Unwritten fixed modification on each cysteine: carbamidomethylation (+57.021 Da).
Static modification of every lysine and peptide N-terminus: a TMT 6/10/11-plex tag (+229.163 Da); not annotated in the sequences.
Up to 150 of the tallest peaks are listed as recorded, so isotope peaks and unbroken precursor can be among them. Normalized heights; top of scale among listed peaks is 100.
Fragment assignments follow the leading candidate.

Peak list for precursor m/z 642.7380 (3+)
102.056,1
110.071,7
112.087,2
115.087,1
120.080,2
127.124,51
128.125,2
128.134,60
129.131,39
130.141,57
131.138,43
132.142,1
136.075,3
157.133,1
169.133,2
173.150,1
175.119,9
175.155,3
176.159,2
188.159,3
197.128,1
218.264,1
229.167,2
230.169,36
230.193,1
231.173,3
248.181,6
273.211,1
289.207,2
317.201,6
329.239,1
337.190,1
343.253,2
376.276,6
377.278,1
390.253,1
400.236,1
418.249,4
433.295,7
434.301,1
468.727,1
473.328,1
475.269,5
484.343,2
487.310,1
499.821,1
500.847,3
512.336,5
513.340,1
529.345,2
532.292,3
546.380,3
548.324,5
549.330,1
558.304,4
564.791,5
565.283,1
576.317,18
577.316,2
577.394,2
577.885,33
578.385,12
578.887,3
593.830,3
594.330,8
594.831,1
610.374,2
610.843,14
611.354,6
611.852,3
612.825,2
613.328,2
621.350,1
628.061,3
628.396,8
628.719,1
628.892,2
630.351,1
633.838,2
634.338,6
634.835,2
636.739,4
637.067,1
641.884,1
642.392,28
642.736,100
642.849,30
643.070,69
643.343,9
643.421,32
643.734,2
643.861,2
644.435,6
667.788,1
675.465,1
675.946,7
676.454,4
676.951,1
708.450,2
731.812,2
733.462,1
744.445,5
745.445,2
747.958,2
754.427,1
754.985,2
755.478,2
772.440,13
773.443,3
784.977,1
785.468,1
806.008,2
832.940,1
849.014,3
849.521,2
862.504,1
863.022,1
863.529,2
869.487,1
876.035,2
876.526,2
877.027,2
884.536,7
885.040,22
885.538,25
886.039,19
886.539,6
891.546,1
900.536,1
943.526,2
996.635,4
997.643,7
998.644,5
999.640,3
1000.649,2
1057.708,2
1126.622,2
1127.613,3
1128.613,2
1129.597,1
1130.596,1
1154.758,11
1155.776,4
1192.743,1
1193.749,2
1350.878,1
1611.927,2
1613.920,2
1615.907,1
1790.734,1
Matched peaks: y1 (376.276), y2 (433.295), y3 (546.380), y5(2+) (500.847), y6 (1057.708), y7 (1154.758), y7(2+) (577.885), y9 (1350.878), y9(2+) (675.946), y11(2+) (754.985), b1 (317.201), b2 (418.249), b3 (475.269), b4 (576.317), b6 (772.440), b7 (869.487), y3-NH3 (529.345), b2-H2O (400.236), b4-H2O (558.304), b6-H2O (754.427), a1 (289.207), a2 (390.253), a4 (548.324), a6 (744.445), precursor-H2O(3+) (636.739), precursor(3+) (642.736), int. PGK (512.336), intact tag (230.169), reporter (127.124), reporter (128.125), reporter (128.134), reporter (129.131), reporter (130.141), reporter (131.138), reporter isotope (132.142), intact tag isotope (231.173), y1 isotope (377.278), y2 isotope (434.301), int. PGK isotope (513.340), a4 isotope (549.330), b4 isotope (577.316), y7(2+) isotope (578.385), y7(2+) 2nd isotope (578.887), precursor(3+) isotope (643.070), y9(2+) isotope (676.454), y9(2+) 2nd isotope (676.951), a6 isotope (745.445), b6 isotope (773.443)
Putative IDs: {"STGTPVPGKPLGK": 0.99}
PTMs: only the fixed ones; Theoretical neutral mass: 1925.1918 Da; Explained intensity: 61%; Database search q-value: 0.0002; Residues whose order the peaks leave open: P5-V6, K9-P10

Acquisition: The sample is from Gallus gallus. Sample conditions: strain: specific-pathogen-free chicken; material: bursa of Fabricius; fraction: 5. Digestion enzyme: trypsin. The instrument in this experiment was Q Exactive Plus; ions were fragmented by HCD.